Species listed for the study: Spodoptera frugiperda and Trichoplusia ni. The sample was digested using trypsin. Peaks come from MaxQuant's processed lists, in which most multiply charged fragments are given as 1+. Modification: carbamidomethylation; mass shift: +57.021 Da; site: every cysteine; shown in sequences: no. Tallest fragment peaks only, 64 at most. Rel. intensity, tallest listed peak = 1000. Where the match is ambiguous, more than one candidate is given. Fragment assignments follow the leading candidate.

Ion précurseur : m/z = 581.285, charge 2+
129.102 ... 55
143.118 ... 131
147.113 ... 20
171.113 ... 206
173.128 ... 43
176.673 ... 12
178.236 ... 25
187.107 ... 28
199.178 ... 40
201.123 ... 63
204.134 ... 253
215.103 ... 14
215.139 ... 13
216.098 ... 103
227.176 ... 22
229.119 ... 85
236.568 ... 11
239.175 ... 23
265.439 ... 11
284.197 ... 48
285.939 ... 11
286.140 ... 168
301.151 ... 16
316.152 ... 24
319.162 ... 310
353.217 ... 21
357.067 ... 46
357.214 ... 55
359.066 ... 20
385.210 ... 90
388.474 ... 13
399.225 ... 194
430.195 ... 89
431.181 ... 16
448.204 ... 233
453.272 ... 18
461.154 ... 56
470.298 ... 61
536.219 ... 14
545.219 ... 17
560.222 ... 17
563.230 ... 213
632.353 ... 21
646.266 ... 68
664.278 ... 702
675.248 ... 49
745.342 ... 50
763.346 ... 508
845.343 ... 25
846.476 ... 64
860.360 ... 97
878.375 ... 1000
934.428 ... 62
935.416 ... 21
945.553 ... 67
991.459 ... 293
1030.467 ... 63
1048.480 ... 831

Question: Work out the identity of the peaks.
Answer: y1 +K 147.11, y2 +G 204.13, y3 +N(+0.98) 319.16, y4 +E 448.20, y5 +D 563.23, y6 +T 664.28, y7 +V 763.35, y8 +D 878.38, y9 +L 991.46, y10 +G 1048.48, b2 +LG 171.11, b3 +L 284.20, b4 +D 399.23, y1-H2O 129.10, y2-NH3 187.11, y3-H2O 301.15, y4-H2O 430.20, y4-NH3 431.18, y5-H2O 545.22, y6-H2O 646.27, y7-H2O 745.34, y8-H2O 860.36, y10-H2O 1030.47, a2 143.12, int. VT-CO 173.13, int. VT 201.12, int. DV 215.10, int. LD 229.12, int. GLD 286.14, int. DVT 316.15, int. GLDV 385.21, int. TDEN(+0.98) 461.15

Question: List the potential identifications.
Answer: LGLDVTDEN(+0.98)GK, probability 0.99

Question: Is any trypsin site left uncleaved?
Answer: There are none.